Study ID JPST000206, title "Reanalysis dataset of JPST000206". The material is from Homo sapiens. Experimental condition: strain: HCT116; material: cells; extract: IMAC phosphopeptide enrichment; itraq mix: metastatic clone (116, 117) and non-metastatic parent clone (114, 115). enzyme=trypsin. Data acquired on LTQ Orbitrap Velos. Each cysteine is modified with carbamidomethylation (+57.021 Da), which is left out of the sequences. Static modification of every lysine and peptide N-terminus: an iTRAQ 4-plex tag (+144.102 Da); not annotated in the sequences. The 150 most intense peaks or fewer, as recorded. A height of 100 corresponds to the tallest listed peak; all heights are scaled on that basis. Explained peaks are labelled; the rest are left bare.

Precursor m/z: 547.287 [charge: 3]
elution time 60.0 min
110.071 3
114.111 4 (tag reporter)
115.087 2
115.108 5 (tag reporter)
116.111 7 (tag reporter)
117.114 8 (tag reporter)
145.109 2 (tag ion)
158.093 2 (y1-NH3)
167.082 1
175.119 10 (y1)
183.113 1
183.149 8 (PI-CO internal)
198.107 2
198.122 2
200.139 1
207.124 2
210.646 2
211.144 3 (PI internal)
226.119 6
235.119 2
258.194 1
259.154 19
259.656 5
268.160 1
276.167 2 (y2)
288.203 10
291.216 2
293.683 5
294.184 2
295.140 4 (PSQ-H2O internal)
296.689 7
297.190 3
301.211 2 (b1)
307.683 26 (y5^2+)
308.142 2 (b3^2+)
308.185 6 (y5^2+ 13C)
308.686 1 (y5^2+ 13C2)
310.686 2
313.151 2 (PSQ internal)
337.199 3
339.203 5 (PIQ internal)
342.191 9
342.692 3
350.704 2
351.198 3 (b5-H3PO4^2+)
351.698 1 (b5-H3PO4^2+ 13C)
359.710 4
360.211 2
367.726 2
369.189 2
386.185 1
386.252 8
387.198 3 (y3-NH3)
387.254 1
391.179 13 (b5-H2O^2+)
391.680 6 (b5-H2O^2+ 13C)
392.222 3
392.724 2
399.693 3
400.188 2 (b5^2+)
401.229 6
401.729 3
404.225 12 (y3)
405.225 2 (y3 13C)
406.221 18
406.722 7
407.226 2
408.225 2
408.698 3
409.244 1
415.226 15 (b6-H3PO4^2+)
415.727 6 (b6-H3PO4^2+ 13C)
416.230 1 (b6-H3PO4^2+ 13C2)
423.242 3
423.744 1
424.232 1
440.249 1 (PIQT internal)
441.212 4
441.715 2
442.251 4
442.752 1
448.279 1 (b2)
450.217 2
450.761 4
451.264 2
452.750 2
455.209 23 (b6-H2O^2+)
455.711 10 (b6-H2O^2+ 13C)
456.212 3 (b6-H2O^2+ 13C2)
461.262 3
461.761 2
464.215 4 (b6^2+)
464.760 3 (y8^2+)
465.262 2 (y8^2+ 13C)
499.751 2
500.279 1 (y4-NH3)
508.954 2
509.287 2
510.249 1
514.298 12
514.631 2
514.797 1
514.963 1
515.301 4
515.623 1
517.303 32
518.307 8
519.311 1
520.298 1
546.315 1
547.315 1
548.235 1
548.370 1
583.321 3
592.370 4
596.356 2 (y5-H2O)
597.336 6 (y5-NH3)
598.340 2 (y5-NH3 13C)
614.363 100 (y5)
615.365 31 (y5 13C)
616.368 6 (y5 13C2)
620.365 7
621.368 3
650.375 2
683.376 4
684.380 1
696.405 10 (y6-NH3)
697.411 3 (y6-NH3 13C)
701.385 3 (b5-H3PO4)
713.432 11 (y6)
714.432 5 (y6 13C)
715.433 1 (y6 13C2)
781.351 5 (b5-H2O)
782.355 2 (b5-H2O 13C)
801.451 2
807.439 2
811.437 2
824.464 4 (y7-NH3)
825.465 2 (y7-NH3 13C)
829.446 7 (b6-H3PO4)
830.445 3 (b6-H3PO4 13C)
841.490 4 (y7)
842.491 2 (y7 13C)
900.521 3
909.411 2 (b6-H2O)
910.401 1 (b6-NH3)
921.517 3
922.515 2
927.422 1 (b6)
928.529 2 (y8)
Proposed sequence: RFS(+79.97)PSQVPIQTR
Match probability: 0.65
Competing matches: RFSPS(+79.97)QVPIQTR (0.35)
The site of the modification is ambiguous.
From protein: Calmodulin-regulated spectrin-associated protein 2 (CAMSAP2, Q08AD1); Residues: 1017-1028